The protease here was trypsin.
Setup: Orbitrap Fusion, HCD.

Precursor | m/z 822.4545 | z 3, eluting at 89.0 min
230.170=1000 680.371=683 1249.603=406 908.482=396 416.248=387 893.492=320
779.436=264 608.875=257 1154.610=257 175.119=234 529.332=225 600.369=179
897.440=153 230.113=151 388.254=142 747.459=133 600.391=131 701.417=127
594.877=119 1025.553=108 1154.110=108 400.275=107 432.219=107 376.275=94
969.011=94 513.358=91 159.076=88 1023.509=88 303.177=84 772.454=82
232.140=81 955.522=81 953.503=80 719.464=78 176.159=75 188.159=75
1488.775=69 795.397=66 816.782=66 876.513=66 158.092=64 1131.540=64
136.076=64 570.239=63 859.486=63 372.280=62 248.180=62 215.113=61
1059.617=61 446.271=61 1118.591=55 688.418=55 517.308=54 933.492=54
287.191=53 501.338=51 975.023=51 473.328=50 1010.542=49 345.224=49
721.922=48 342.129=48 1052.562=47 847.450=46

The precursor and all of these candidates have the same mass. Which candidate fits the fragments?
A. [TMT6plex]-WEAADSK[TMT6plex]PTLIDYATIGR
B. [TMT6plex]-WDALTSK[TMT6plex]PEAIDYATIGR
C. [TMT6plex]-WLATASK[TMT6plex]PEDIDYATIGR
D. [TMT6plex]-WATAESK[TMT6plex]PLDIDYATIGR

Option C.

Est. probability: 99%
Fragment annotation: immonium Y (136.076), y1-NH3 (158.092), internal AS (159.076), y1 (175.119), y2-NH3 (215.113), cleaved tag (230.170), y2 (232.140), internal PED (342.129), y3 (345.224), a1 (388.254), b1 (416.248), y4 (446.271), a2 (501.338), y5 (517.308), b2 (529.332), internal PEDID (570.239), b3 (600.369), b7^2 (608.875), y6 (680.371), b4 (701.417), b9^2 (721.922), b5 (772.454), b10^2 (779.436), y7 (795.397), precursor-NH3^3 (816.782), y13^2 (847.450), b6 (859.486), b12^2 (893.492), y8 (908.482), y15^2 (933.492), y16^2 (969.011), b13^2 (975.023), b14^2 (1010.542), y9 (1023.509), y17^2 (1025.553), y11 (1249.603)